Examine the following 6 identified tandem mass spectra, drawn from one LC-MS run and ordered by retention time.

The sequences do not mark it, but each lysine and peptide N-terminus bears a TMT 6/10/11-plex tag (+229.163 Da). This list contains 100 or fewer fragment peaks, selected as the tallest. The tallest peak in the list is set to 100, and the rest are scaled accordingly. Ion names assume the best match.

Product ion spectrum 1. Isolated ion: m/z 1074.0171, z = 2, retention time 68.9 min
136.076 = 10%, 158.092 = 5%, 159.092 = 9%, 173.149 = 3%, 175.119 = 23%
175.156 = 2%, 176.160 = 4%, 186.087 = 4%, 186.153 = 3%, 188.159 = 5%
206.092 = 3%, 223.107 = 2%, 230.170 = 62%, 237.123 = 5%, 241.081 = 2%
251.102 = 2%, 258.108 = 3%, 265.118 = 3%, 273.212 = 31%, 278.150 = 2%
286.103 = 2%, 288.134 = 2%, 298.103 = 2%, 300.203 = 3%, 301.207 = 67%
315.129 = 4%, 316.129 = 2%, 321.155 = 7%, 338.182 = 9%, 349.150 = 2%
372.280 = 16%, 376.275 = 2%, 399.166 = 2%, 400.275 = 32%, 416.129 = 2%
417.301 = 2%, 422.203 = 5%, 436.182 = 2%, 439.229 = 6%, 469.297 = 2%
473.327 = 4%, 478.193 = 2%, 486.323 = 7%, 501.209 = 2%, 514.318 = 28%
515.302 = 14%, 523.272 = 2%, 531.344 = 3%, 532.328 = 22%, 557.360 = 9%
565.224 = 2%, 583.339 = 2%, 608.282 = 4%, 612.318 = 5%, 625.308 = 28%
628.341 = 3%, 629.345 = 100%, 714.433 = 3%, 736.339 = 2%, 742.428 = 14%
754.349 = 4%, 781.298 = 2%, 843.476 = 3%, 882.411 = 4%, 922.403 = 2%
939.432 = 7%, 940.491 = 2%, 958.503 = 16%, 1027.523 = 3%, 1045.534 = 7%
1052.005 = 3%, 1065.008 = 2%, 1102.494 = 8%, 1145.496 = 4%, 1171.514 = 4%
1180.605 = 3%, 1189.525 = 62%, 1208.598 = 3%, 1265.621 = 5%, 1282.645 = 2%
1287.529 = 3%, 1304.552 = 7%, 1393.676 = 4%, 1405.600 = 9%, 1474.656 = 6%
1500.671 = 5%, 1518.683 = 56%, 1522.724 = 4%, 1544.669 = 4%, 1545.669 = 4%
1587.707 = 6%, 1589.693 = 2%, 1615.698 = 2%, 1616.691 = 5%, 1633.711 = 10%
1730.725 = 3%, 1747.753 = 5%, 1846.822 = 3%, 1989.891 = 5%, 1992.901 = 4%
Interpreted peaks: 175.119 y1 +R, 338.182 y2 +Y, 439.229 y3 +T, 625.308 y4 +W, 754.349 y5 +E, 882.411 y6 +Q, 939.432 y7 +G, 1102.494 y8 +Y, 1189.525 y9 +S, 1304.552 y10 +D, 1405.600 y11 +T, 1518.683 y12 +L, 1633.711 y13 +D, 1747.753 y14 +N, 1846.822 y15 +V, 301.207 b1 +A, 400.275 b2 +V, 514.318 b3 +N, 629.345 b4 +D, 742.428 b5 +L, 843.476 b6 +T, 958.503 b7 +D, 1045.534 b8 +S, 1208.598 b9 +Y, 1265.621 b10 +G, 1393.676 b11 +Q, 1522.724 b12 +E, 158.092 y1-NH3, 321.155 y2-NH3, 422.203 y3-NH3, 608.282 y4-NH3, 736.339 y5-H2O, 922.403 y7-NH3, 1171.514 y9-H2O, 1287.529 y10-NH3, 1500.671 y12-H2O, 1615.698 y13-H2O, 1616.691 y13-NH3, 1730.725 y14-NH3, 612.318 b4-NH3, 940.491 b7-H2O, 1027.523 b8-H2O, 273.212 a1, 372.280 a2, 486.323 a3, 714.433 a5, 1180.605 a9, 1065.008 prec-H2O++, 186.087 int. GQ, 223.107 int. SY-CO, 237.123 int. TY-CO, 251.102 int. SY, 258.108 int. QE, 265.118 int. TY, 288.134 int. WT, 315.129 int. GQE, 316.129 int. EW, 349.150 int. YGQ, 436.182 int. SYGQ, 478.193 int. YGQE, 501.209 int. GQEW, 136.076 immonium Y, 159.092 immonium W, 230.170 whole tag
Call: AVNDLTDSYGQEWTYR
Conf.: 99%
Molecular formula: C92[13C]4H140N23[15N]O32 | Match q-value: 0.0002 | Precursor neutral mass: 2146.020 Da

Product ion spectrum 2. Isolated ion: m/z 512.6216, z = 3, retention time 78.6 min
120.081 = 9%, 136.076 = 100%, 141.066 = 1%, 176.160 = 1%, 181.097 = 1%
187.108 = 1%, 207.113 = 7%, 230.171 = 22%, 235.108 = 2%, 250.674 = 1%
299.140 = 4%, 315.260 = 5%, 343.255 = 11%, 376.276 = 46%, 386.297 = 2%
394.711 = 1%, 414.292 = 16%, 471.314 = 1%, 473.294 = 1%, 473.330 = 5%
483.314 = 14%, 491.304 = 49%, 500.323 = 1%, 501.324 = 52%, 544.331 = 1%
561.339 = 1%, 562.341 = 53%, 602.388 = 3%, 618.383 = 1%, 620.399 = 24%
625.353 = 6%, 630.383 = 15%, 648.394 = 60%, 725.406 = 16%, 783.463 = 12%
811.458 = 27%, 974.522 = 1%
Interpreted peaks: 376.276 y1 +K, 491.304 y2 +D, 562.341 y3 +A, 725.406 y4 +Y, 343.255 b1 +L, 414.292 b2 +A, 501.324 b3 +S, 648.394 b4 +F, 811.458 b5 +Y, 974.522 b6 +Y, 473.294 y2-H2O, 544.331 y3-H2O, 483.314 b3-H2O, 630.383 b4-H2O, 315.260 a1, 386.297 a2, 473.330 a3, 620.399 a4, 783.463 a5, 207.113 int. SF-CO, 235.108 int. SF, 120.081 immonium F, 136.076 immonium Y, 230.171 whole tag
Call: LASFYYADK
Conf.: 99%
Molecular formula: C68[13C]8H112N12[15N]2O19 | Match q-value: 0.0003 | Organism: Drosophila melanogaster | Precursor neutral mass: 1534.843 Da

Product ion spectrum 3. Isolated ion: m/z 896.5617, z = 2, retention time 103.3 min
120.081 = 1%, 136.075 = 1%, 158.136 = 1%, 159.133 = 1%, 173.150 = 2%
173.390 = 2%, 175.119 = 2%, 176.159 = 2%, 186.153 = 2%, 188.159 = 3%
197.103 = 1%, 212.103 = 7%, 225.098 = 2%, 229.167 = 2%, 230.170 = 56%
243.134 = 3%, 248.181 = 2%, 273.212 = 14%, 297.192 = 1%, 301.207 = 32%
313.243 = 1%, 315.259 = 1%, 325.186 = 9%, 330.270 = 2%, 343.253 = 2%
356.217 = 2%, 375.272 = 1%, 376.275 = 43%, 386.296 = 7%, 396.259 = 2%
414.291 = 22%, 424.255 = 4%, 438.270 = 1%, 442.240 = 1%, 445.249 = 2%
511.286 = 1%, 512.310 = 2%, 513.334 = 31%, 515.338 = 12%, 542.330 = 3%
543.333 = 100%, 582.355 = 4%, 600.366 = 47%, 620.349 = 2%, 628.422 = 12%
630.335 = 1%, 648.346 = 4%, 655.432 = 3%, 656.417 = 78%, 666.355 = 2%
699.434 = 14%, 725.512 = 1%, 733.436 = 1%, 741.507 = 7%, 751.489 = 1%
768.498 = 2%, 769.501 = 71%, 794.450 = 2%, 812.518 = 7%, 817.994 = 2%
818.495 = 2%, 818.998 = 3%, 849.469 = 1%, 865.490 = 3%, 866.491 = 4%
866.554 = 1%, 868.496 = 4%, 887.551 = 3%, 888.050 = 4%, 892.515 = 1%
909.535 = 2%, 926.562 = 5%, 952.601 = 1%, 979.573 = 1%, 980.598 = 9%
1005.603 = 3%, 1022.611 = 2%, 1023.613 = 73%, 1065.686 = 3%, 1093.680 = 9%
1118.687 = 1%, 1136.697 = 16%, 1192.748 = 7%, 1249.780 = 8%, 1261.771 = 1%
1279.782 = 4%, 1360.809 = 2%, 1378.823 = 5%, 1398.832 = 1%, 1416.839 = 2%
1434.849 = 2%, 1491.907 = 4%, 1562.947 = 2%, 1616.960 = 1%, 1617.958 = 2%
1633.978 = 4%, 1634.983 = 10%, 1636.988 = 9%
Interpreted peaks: 376.275 y1 +K, 513.334 y2 +H, 600.366 y3 +S, 699.434 y4 +V, 812.518 y5 +L, 926.562 y6 +N, 1023.613 y7 +P, 512.310 y7++, 1136.697 y8 +L, 1249.780 y9 +I, 1378.823 y10 +E, 1491.907 y11 +L, 301.207 b1 +A, 414.291 b2 +L, 543.333 b3 +E, 656.417 b4 +I, 769.501 b5 +L, 866.554 b6 +P, 980.598 b7 +N, 1093.680 b8 +L, 1192.748 b9 +V, 1279.782 b10 +S, 1416.839 b11 +H, 582.355 y3-H2O, 909.535 y6-NH3, 1005.603 y7-H2O, 1118.687 y8-H2O, 1360.809 y10-H2O, 751.489 b5-H2O, 1261.771 b10-H2O, 1398.832 b11-H2O, 273.212 a1, 386.296 a2, 515.338 a3, 628.422 a4, 741.507 a5, 952.601 a7, 1065.686 a8, 887.551 prec-H2O++, 888.050 prec-NH3++, 197.103 int. SH-CO, 212.103 int. PN, 225.098 int. SH, 243.134 int. LE, 325.186 int. LPN, 356.217 int. LEI, 424.255 int. PNLV, 438.270 int. ILPN, 511.286 int. PNLVS, 648.346 int. PNLVSH, 230.170 whole tag
Call: ALEILPNLVSHK
Conf.: 99%
Molecular formula: C77[13C]8H144N18[15N]2O21 | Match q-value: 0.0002 | Organism: Drosophila melanogaster | Precursor neutral mass: 1791.109 Da

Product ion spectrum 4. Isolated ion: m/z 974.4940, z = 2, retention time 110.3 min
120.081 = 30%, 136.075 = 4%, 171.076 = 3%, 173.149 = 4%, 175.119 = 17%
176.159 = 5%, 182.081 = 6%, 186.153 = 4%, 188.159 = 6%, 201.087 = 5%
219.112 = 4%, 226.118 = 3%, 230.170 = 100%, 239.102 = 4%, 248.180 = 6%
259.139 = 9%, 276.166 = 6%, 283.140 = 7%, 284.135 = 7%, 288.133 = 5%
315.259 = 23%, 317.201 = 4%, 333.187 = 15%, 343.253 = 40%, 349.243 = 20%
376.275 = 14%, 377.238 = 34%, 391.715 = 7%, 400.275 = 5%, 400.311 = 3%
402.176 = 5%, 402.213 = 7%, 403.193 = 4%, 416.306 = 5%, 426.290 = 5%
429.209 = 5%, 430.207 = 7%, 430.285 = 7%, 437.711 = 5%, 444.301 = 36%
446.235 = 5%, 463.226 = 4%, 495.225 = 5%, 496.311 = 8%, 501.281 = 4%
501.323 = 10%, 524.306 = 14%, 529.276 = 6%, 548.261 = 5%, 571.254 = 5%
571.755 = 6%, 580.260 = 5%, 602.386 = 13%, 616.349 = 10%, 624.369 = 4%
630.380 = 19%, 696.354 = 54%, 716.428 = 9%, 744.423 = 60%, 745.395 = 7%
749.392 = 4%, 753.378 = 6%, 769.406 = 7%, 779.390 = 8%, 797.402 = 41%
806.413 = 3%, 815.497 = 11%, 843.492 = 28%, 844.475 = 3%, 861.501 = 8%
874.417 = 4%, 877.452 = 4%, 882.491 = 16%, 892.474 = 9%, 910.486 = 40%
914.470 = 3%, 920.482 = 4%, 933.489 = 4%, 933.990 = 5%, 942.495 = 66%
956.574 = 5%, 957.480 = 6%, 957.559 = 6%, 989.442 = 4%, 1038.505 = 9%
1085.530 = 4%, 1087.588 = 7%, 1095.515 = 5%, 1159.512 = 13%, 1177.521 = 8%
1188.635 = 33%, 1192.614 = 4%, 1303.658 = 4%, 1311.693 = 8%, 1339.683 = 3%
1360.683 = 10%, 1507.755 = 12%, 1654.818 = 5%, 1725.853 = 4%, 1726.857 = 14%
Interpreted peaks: 175.119 y1 +R, 276.166 y2 +T, 1038.505 y10, 377.238 b1 +F, 524.306 b2 +F, 696.354 b4 +GD, 797.402 b5 +T, 910.486 b6 +I, 1192.614 b10, 1339.683 b11 +F, 259.139 y2-NH3, 446.235 y4-CH4SO, 749.392 y7-CH4SO, 806.413 y8-CH4SO, 877.452 y9-CH4SO, 1087.588 y11-CH4SO, 1188.635 y12-CH4SO, 1303.658 y13-CH4SO, 1360.683 y14-CH4SO, 1507.755 y15-CH4SO, 779.390 b5-H2O, 892.474 b6-H2O, 1654.818 b14-H2O, 349.243 a1, 496.311 a2, 769.406 a5, 882.491 a6, 1311.693 a11, 942.495 prec-CH4SO++, 226.118 int. PAG, 283.140 int. PAGG, 430.207 int. PAGGF, 529.276 int. PAGGFV, 120.081 immonium F, 230.170 whole tag
Call: FFGDTIPAGGFVSM(+15.99)TR
Conf.: 99%
Molecular formula: C86[13C]4H135N20[15N]O25S | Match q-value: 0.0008 | Precursor neutral mass: 1946.973 Da

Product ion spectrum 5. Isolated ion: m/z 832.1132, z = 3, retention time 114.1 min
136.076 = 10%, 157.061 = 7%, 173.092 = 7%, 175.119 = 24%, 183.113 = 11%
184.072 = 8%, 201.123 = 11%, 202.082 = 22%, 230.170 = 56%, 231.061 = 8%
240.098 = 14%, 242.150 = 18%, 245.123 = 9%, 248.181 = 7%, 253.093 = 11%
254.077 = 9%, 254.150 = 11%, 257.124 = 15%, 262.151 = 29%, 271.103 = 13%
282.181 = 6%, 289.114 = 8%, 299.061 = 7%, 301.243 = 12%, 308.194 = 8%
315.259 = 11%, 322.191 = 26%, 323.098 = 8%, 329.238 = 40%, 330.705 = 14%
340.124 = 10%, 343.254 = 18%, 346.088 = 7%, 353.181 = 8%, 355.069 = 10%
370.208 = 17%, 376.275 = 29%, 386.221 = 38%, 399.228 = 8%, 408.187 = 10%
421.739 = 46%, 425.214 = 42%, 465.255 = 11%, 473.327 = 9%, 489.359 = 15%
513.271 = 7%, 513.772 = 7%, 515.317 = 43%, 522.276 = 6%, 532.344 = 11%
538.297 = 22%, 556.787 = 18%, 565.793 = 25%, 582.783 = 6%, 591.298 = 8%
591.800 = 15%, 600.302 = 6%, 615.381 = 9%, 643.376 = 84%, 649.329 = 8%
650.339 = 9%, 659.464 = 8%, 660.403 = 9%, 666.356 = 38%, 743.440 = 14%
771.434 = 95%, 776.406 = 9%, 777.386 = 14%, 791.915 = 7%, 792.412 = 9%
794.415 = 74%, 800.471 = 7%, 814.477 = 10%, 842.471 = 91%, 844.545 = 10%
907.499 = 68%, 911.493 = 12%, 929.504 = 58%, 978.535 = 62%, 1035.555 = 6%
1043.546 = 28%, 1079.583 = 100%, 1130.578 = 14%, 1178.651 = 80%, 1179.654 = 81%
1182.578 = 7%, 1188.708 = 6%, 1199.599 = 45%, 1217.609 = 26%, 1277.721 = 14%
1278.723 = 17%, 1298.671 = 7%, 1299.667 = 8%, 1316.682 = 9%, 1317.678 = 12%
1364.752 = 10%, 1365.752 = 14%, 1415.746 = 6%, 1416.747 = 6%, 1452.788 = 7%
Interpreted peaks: 175.119 y1 +R, 262.151 y2 +S, 425.214 y3 +Y, 538.297 y4 +I, 666.356 y5 +Q, 794.415 y6 +Q, 907.499 y7 +I, 978.535 y8 +A, 1079.583 y9 +T, 1178.651 y10 +V, 1277.721 y11 +V, 1364.752 y12 +S, 329.238 b1 +V, 515.317 b2 +W, 643.376 b3 +Q, 771.434 b4 +Q, 842.471 b5 +A, 929.504 b6 +S, 1043.546 b7 +N, 1130.578 b8 +S, 1217.609 b9 +S, 1316.682 b10 +V, 1415.746 b11 +V, 245.123 y2-NH3, 408.187 y3-NH3, 649.329 y5-NH3, 776.406 y6-H2O, 777.386 y6-NH3, 911.493 b6-H2O, 1199.599 b9-H2O, 1298.671 b10-H2O, 301.243 a1, 615.381 a3, 743.440 a4, 814.477 a5, 173.092 int. TA, 183.113 int. VT-H2O, 184.072 int. SN-H2O, 201.123 int. VT, 202.082 int. SN, 242.150 int. IQ, 257.124 int. QQ, 271.103 int. SNS-H2O, 289.114 int. SNS, 370.208 int. IQQ, 136.076 immonium Y, 230.170 whole tag, 1179.654 y10 iso1, 1278.723 y11 iso1, 1299.667 b10-H2O iso1, 1317.678 b10 iso1, 1365.752 y12 iso1, 1416.747 b11 iso1
Call: VWQQASNSSVVTAIQQIYSR
Conf.: 99%
Molecular formula: C107[13C]4H177N30[15N]O34 | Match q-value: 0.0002 | Organism: Drosophila melanogaster | Precursor neutral mass: 2493.318 Da

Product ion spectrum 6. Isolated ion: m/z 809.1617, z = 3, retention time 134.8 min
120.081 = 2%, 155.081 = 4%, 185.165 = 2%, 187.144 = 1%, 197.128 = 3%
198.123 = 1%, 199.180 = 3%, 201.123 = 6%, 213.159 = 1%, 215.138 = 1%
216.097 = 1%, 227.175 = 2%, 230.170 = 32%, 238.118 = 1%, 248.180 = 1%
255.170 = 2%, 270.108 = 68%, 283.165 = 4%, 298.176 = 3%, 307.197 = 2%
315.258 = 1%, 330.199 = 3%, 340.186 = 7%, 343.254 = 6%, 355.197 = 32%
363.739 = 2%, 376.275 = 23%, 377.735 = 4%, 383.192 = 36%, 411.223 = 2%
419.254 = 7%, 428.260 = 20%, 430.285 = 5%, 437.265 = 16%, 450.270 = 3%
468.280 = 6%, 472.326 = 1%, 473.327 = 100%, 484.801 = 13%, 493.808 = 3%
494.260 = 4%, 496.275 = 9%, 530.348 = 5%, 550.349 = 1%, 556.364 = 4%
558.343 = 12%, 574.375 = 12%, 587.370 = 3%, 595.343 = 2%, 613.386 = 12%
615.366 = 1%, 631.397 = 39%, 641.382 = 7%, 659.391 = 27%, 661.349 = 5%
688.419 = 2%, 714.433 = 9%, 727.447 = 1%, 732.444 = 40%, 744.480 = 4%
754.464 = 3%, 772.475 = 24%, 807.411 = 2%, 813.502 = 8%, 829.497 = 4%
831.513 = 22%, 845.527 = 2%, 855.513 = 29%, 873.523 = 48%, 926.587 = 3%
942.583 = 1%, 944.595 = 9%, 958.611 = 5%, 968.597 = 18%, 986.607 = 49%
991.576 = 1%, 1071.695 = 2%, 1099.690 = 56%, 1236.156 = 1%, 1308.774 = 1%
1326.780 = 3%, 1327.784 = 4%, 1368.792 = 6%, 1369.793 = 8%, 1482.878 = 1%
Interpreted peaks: 376.275 y1 +K, 473.327 y2 +P, 574.375 y3 +T, 631.397 y4 +G, 732.444 y5 +T, 831.513 y6 +V, 944.595 y7 +I, 615.366 y10++ +GDI, 1326.780 y11 +P, 343.254 b1 +L, 430.285 b2 +S, 558.343 b3 +Q, 659.391 b4 +T, 772.475 b5 +I, 873.523 b6 +T, 986.607 b7 +L, 1099.690 b8 +L, 1368.792 b11 +PGD, 556.364 y3-H2O, 613.386 y4-H2O, 307.197 y4-H2O++, 714.433 y5-H2O, 813.502 y6-H2O, 926.587 y7-H2O, 1308.774 y11-H2O, 641.382 b4-H2O, 754.464 b5-H2O, 855.513 b6-H2O, 968.597 b7-H2O, 315.258 a1, 530.348 a3, 744.480 a5, 845.527 a6, 958.611 a7, 1071.695 a8, 155.081 int. PG, 185.165 int. IV-CO, 187.144 int. TI-CO, 197.128 int. TI-H2O, 199.180 int. LL-CO, 201.123 int. VT, 213.159 int. IV, 215.138 int. TI, 216.097 int. SQ, 227.175 int. LL, 270.108 int. PGD, 383.192 int. LPGD, 496.275 int. PGDII, 595.343 int. PGDIIV, 230.170 whole tag, 1327.784 y11 iso1, 1369.793 b11 iso1
Call: LSQTITLLPGDIIVTGTPK
Conf.: 99%
Molecular formula: C105[13C]8H195N23[15N]2O32 | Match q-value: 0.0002 | Organism: Drosophila melanogaster | Precursor neutral mass: 2424.463 Da

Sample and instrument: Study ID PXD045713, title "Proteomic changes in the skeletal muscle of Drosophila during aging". Biological source: Drosophila melanogaster. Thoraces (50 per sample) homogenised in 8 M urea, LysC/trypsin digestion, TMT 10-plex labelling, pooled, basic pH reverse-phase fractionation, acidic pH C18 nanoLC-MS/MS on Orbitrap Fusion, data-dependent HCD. The proteins had been digested by trypsin. The instrument in this experiment was Orbitrap Fusion; ions were fragmented by HCD.